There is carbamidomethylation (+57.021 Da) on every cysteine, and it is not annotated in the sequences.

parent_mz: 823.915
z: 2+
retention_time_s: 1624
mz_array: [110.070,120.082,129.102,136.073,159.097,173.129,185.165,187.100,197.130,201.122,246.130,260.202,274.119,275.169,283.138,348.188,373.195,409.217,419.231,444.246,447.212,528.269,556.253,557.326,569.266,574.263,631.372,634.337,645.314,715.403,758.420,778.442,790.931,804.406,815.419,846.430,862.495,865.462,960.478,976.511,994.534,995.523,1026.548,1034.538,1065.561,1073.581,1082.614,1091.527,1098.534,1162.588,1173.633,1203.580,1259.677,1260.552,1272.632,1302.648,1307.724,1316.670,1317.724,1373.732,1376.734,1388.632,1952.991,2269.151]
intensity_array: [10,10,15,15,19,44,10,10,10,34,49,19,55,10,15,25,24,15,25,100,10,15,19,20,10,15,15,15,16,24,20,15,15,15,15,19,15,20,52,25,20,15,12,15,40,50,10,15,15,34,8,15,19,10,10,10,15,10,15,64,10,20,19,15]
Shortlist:
1. SWGGSVINMSALPEAK	99%
Modifications: none | Cleavages seen: 9 of 15 | Neutral mass: 1645.815 Da | Order not shown by the fragments: S1-W2, S5-V6, S10-A11, P13-K16
Peak assignments: 444.246 = y4, 557.326 = y5, 715.403 = y7, 846.430 = y8, 960.478 = y9, 1073.581 = y10, 1259.677 = y12, 1316.670 = y13, 1373.732 = y14, 274.119 = b2, 574.263 = b6, 1203.580 = b12, 129.102 = y1-18, 201.122 = y2-17, 556.253 = b6-18

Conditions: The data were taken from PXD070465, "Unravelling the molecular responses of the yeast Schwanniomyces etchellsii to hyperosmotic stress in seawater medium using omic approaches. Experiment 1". Sample details: organism: Schwanniomyces etchellsii; strain: CECT 11406; material: yeast cells. The digesting enzyme was trypsin. Instrument = TripleTOF 6600+.